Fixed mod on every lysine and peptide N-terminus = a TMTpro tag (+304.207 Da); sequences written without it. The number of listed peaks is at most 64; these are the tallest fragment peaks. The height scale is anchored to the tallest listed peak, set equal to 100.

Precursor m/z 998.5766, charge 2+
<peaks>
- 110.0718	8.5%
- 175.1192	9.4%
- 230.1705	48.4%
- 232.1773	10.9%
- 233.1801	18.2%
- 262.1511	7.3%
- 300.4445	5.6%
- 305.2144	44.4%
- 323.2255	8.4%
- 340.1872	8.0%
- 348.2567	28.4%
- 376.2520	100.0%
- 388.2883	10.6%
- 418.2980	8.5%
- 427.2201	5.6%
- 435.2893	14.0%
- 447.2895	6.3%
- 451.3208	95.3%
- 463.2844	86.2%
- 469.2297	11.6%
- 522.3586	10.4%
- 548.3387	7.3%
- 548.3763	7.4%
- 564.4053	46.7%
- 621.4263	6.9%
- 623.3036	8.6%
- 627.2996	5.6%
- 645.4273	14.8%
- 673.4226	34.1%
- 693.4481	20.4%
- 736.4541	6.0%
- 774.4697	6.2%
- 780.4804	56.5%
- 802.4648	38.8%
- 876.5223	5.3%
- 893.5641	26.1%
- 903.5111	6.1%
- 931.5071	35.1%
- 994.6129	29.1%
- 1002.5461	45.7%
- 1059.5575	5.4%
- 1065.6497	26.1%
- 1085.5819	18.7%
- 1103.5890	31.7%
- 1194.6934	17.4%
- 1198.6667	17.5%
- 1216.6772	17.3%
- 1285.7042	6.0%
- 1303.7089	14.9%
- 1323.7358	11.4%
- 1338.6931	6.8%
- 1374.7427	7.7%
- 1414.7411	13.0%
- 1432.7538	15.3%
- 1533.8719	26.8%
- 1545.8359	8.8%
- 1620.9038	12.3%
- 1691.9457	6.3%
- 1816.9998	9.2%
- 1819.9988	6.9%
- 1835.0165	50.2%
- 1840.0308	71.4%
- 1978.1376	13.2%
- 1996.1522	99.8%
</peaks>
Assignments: [(451.3208, "y1 +K"), (564.4053, "y2 +L"), (693.4481, "y3 +E"), (780.4804, "y4 +S"), (893.5641, "y5 +L"), (994.6129, "y6 +T"), (1065.6497, "y7 +A"), (1194.6934, "y8 +E"), (1323.7358, "y9 +E"), (1533.8719, "y11 +PL"), (1620.9038, "y12 +S"), (376.2520, "b1 +A"), (463.2844, "b2 +S"), (673.4226, "b4 +PL"), (802.4648, "b5 +E"), (931.5071, "b6 +E"), (1002.5461, "b7 +A"), (1103.5890, "b8 +T"), (1216.6772, "b9 +L"), (1303.7089, "b10 +S"), (1432.7538, "b11 +E"), (1545.8359, "b12 +L"), (1085.5819, "b8-H2O"), (1198.6667, "b9-H2O"), (1285.7042, "b10-H2O"), (1414.7411, "b11-H2O"), (348.2567, "a1"), (435.2893, "a2"), (645.4273, "a4"), (774.4697, "a5"), (903.5111, "a6"), (1996.1522, "parent"), (340.1872, "PLE internal"), (427.2201, "SPLE internal"), (469.2297, "PLEE internal"), (305.2144, "whole tag")]
Leading candidate: ASPLEEATLSELK (99%)
Monoisotopic mass: 1995.1385 Da
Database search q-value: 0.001
Protein: ATP synthase peripheral stalk subunit OSCP, mitochondrial (ATP5PO, P48047)
Protein positions: 146-158
Protein's organism: Homo sapiens
Observed mass: 1995.139 Da

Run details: The sample derives from Homo sapiens. Protease for the digest: trypsin. The spectra were recorded on Q Exactive HF-X. The peak lists were processed by MaxQuant, which moves fragments of known charge to their 1+ m/z.